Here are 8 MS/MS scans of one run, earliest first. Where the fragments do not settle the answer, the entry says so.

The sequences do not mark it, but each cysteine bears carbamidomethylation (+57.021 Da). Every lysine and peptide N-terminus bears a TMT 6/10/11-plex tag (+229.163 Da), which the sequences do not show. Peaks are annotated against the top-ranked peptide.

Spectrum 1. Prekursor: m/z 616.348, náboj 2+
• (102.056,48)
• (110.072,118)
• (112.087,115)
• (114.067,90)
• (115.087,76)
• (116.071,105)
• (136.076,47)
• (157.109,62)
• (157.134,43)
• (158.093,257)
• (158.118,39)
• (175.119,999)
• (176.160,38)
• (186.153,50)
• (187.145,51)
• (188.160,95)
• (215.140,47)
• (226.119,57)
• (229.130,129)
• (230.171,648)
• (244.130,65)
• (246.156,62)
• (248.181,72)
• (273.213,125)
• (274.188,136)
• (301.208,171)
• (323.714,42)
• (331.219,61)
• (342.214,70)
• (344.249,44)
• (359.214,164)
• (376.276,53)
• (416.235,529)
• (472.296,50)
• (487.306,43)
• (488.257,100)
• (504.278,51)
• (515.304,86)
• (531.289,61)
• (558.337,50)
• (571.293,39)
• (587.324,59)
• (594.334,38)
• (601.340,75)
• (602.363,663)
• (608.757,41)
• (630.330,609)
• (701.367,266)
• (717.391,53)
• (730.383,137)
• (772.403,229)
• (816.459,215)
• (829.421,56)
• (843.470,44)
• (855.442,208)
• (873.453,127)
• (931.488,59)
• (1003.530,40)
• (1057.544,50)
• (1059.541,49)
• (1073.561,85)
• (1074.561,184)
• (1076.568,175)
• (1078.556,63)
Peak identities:
y(1): 175.119
y(2): 246.156
y(6): 602.363
y(7): 717.391
y(8): 816.459
y(9): 931.488
b(1): 301.208
b(2): 416.235
b(3): 515.304
b(4): 630.330
b(5): 701.367
b(6): 772.403
b(7): 873.453
y(1)-H2O: 157.109
y(1)-NH3: 158.093
y(2)-NH3: 229.130
y(3)-NH3: 342.214
b(7)-H2O: 855.442
a(1): 273.213
a(3): 487.306
int(TL-CO): 187.145
int(TL): 215.140
int(AAT-H2O): 226.119
int(AAT): 244.130
immonium R-NH3: 112.087
intact tag: 230.171
Top hit: ADVDAATLAR 99%
Explained intensity: 68%; Backbone bonds with an ion: 9 of 9; Protein: Desmin (Des, P31001); Precursor neutral mass: 1230.681 Da; Order not fixed by the main ion series: none

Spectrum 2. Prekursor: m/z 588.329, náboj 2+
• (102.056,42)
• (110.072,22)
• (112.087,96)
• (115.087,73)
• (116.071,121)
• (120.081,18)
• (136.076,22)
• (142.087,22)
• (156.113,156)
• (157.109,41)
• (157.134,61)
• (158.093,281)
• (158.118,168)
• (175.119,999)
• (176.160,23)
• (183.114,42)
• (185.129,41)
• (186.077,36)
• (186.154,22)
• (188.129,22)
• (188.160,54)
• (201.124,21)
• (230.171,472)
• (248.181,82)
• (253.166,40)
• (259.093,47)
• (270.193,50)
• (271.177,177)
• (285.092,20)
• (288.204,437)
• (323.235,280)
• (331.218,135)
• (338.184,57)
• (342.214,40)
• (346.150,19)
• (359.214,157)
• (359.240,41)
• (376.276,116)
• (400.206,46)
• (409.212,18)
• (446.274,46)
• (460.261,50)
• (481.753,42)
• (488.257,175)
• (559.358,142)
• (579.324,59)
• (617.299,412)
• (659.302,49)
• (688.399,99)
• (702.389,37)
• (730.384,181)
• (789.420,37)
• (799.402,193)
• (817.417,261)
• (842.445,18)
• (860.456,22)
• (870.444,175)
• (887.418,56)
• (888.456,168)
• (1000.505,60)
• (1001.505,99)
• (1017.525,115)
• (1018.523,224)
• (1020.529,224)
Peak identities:
y(1): 175.119
y(2): 288.204
y(3): 359.240
y(4): 446.274
y(5): 559.358
y(6): 688.399
b(1): 359.214
b(2): 488.257
b(3): 617.299
b(4): 730.384
b(5): 817.417
b(6): 888.456
y(1)-H2O: 157.109
y(1)-NH3: 158.093
y(2)-H2O: 270.193
y(2)-NH3: 271.177
y(3)-NH3: 342.214
b(5)-H2O: 799.402
b(6)-H2O: 870.444
a(1): 331.218
a(2): 460.261
a(4): 702.389
a(5): 789.420
a(6): 860.456
precursor-H2O²⁺: 579.324
int(AL-CO): 157.134
int(LS-H2O): 183.114
int(AL): 185.129
int(LS): 201.124
int(EE): 259.093
immonium E: 102.056
immonium R-NH3: 112.087
intact tag: 230.171
Top hit: EEELSALR 50%; EEELSAIR 50%
Precursor neutral mass: 1174.643 Da

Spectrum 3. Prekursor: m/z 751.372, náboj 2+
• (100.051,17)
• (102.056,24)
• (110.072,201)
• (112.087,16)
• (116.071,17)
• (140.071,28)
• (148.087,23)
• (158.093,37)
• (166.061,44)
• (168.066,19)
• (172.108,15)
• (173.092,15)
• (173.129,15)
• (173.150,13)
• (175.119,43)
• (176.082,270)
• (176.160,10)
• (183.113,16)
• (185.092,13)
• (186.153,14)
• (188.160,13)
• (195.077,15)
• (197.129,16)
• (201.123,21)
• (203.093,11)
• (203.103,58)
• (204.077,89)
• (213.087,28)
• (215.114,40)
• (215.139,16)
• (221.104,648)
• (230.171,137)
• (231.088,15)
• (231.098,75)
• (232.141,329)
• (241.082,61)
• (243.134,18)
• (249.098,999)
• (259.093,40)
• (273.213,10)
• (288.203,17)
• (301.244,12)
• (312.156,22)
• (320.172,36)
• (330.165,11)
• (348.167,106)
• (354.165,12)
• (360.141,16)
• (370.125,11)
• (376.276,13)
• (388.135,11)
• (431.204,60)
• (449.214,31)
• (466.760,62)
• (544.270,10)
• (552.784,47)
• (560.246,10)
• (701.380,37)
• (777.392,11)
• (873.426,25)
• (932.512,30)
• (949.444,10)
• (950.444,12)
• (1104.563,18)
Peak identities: no ion series assigned
Top hit: no reliable match
Precursor neutral mass: 1500.729 Da

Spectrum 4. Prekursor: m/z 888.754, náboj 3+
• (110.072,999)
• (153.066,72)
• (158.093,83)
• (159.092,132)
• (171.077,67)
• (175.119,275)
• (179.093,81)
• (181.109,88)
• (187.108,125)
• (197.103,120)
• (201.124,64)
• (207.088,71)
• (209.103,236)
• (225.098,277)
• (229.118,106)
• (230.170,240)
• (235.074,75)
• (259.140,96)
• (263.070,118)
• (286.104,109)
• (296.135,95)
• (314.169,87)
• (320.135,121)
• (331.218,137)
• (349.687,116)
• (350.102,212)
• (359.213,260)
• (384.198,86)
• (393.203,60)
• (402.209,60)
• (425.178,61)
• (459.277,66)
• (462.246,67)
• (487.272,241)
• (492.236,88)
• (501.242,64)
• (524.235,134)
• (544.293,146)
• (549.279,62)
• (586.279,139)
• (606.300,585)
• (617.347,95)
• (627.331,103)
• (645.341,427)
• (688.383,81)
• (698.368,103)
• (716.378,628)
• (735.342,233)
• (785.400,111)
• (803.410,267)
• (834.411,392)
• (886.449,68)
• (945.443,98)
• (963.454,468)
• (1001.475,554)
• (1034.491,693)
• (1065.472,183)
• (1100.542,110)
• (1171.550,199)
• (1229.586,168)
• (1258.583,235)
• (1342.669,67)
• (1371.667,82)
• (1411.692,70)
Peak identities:
y(1): 175.119
y(3): 462.246
y(4): 549.279
y(5): 606.300
y(6): 735.342
y(7): 834.411
y(8): 963.454
y(9): 1034.491
y(10): 1171.550
y(10)²⁺: 586.279
y(11): 1258.583
y(12): 1371.667
b(1): 359.213
b(2): 487.272
b(3): 544.293
b(4): 645.341
b(5): 716.378
b(6): 803.410
b(8): 1065.472
y(1)-NH3: 158.093
y(2)-NH3: 259.140
y(8)-H2O: 945.443
b(4)-H2O: 627.331
b(5)-H2O: 698.368
b(6)-H2O: 785.400
b(7)-CH4SO: 886.449
b(8)-CH4SO: 1001.475
b(9)-CH4SO: 1100.542
b(10)-CH4SO: 1229.586
b(11)-CH4SO: 1342.669
a(1): 331.218
a(2): 459.277
a(4): 617.347
a(5): 688.383
int(HA-CO): 181.109
int(SH-CO): 197.103
int(LS): 201.124
int(SH-H2O): 207.088
int(HA): 209.103
int(SH): 225.098
int(VE): 229.118
int(SM[Oxidation]): 235.074
int(M[Oxidation]D): 263.070
int(SHA): 296.135
int(SM[Oxidation]D): 350.102
int(SHAE): 425.178
immonium H: 110.072
immonium W: 159.092
intact tag: 230.170
Top hit: EQGTASM[Oxidation]DVELSHAEVEGSWTR 99%
Explained intensity: 89%; Backbone bonds with an ion: 18 of 21; Protein: Obscurin (Obscn, A2AAJ9); Precursor neutral mass: 2663.240 Da; Order not fixed by the main ion series: M7-D8, V9-E10, W20-T21

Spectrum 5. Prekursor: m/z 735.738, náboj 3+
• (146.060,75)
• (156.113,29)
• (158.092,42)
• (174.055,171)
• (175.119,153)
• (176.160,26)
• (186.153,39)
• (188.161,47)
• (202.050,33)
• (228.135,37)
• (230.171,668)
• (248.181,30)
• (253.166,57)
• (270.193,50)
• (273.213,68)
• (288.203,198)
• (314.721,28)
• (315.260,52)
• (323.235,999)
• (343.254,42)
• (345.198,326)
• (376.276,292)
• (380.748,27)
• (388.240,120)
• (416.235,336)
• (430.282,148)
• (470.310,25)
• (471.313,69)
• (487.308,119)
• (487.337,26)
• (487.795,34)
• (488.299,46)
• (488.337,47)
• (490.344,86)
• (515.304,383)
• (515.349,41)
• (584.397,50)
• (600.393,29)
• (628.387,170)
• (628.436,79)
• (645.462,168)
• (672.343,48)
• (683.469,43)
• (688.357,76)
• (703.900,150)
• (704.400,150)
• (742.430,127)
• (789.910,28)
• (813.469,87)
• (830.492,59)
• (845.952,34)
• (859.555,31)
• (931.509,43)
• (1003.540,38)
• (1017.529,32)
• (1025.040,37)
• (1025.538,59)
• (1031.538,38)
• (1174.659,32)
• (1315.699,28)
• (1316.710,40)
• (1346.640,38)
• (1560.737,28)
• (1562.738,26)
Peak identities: no ion series assigned
Top hit: not identified
Precursor neutral mass: 2204.192 Da

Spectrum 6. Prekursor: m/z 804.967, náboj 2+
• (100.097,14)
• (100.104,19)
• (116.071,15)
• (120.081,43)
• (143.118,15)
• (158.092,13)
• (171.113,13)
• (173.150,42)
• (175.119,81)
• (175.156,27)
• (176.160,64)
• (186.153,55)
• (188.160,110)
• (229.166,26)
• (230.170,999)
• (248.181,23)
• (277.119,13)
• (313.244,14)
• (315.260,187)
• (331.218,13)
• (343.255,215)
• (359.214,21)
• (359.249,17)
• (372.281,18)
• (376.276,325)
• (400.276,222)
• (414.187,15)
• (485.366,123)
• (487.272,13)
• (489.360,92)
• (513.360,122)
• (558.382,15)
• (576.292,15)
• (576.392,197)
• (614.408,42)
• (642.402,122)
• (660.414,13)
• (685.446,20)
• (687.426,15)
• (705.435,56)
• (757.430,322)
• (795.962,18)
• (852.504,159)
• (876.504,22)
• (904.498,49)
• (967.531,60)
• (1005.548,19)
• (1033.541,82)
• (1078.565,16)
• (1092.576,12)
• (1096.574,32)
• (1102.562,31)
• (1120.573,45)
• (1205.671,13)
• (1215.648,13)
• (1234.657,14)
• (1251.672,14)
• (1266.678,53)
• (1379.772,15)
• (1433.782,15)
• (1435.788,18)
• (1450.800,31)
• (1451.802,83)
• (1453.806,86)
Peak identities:
y(1): 376.276
y(2): 489.360
y(3): 576.392
y(4): 705.435
y(5): 852.504
y(6): 967.531
y(7): 1096.574
y(9): 1266.678
b(1): 343.255
b(2): 400.276
b(3): 513.360
b(4): 642.402
b(5): 757.430
b(6): 904.498
b(7): 1033.541
b(8): 1120.573
y(1)-NH3: 359.249
y(3)-H2O: 558.382
y(4)-H2O: 687.426
y(7)-H2O: 1078.565
b(8)-H2O: 1102.562
b(9)-H2O: 1215.648
a(1): 315.260
a(2): 372.281
a(3): 485.366
a(4): 614.408
a(6): 876.504
a(7): 1005.548
a(8): 1092.576
precursor-H2O²⁺: 795.962
int(GL-CO): 143.118
int(GL): 171.113
int(FE): 277.119
immonium F: 120.081
intact tag: 230.170
Top hit: LGLEDFESLK 99%
Explained intensity: 81%; Backbone bonds with an ion: 9 of 9; Protein: Serine/threonine-protein kinase 38 (Stk38, Q91VJ4); Precursor neutral mass: 1607.919 Da; Order not fixed by the main ion series: none

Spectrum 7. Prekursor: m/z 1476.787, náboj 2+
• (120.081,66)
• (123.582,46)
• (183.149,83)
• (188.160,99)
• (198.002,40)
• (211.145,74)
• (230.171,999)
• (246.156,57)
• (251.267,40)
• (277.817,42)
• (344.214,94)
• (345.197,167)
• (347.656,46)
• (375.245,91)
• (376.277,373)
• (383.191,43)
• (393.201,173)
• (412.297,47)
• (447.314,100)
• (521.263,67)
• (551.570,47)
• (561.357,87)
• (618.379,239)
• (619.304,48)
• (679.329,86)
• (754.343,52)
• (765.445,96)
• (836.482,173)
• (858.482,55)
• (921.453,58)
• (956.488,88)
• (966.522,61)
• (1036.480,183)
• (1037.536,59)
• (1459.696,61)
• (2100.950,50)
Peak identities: no ion series assigned
Top hit: unassigned
Precursor neutral mass: 2951.559 Da

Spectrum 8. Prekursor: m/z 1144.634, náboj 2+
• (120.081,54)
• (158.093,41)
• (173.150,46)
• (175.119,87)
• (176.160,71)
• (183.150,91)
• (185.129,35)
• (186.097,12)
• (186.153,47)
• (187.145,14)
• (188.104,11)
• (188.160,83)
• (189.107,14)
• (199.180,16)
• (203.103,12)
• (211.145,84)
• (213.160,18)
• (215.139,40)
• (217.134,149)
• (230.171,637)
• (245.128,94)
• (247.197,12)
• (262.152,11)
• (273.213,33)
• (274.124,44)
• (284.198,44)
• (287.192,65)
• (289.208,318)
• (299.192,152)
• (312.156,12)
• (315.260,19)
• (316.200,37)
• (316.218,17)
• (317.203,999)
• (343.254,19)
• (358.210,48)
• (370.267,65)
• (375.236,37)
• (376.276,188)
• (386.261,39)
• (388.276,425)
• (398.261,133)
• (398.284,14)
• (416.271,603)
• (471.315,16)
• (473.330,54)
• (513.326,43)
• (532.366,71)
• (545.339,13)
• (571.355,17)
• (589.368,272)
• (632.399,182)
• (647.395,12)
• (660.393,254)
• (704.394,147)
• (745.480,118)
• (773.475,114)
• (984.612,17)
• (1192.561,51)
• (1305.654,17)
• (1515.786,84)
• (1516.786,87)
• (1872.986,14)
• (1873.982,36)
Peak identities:
y(1): 175.119
y(2): 262.152
y(3): 375.236
y(5): 589.368
y(6): 704.394
y(11): 1192.561
y(12): 1305.654
y(14): 1515.786
y(17): 1872.986
b(1): 317.203
b(2): 416.271
b(3): 513.326
b(4): 660.393
b(5): 773.475
y(1)-NH3: 158.093
y(2)-NH3: 245.128
y(3)-NH3: 358.210
y(5)-H2O: 571.355
b(2)-H2O: 398.261
a(1): 289.208
a(2): 388.276
a(4): 632.399
a(5): 745.480
int(LP-CO): 183.150
int(TI-CO): 187.145
int(LP): 211.145
int(TI): 215.139
int(LLG): 284.198
immonium F: 120.081
intact tag: 230.171
y(14) isotope: 1516.786
Top hit: SVPFLPLLGGCVDDTILSR 99%
Explained intensity: 78%; Backbone bonds with an ion: 12 of 18; Protein: Large ribosomal subunit protein uL10m (Mrpl10, Q3TBW2); Precursor neutral mass: 2287.253 Da; Order not fixed by the main ion series: P6-L7, G9-D13, T15-I16

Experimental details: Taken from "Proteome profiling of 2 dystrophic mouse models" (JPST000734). The sample derives from Mus musculus. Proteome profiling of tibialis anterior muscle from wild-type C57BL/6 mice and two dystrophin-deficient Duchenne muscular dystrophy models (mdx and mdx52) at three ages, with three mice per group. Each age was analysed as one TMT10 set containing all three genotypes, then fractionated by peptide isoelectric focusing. Recorded for this sample: strain: C57BL/6 background; material: tibialis anterior muscle; health: mixed: healthy and Duchenne muscular dystrophy models; time: 80 weeks of age; multiplexed genotypes: wild type, mdx, mdx52 (3 mice each); fraction: IEF fraction 28. The proteins were cleaved with trypsin. Recorded with HCD fragmentation (instrument: Q Exactive).